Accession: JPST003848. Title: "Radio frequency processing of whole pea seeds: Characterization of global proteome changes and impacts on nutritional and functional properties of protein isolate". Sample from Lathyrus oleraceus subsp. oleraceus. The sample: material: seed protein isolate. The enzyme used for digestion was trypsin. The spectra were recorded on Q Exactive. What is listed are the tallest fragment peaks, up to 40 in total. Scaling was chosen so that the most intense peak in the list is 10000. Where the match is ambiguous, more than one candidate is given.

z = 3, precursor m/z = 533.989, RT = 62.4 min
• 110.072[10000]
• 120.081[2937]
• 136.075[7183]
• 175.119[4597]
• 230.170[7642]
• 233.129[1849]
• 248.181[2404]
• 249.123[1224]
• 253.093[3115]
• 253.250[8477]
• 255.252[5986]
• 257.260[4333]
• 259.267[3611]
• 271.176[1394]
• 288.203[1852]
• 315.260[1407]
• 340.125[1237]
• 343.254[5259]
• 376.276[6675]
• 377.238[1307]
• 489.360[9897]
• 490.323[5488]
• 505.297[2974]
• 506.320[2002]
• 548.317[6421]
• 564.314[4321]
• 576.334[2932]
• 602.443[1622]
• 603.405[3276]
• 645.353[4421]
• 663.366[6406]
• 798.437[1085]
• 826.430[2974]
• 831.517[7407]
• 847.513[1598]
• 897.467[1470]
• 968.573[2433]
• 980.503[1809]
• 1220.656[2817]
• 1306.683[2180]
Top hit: (tmt)-FQASYATILK(tmt)
Posterior probability: 99%
From protein: Signal recognition particle 14 kDa protein (KIW84_020021, A0A9D5B7A5) | Protein's organism: Pisum sativum
Fragment assignments:
m/z 120.081: F immonium
m/z 136.075: Y immonium
m/z 230.170: whole tag
m/z 376.276: y1
m/z 377.238: b1
m/z 489.360: y2
m/z 505.297: b2
m/z 576.334: b3
m/z 602.443: y3
m/z 645.353: b4-H2O
m/z 663.366: b4
m/z 798.437: a5
m/z 826.430: b5
m/z 897.467: b6
m/z 980.503: b7-H2O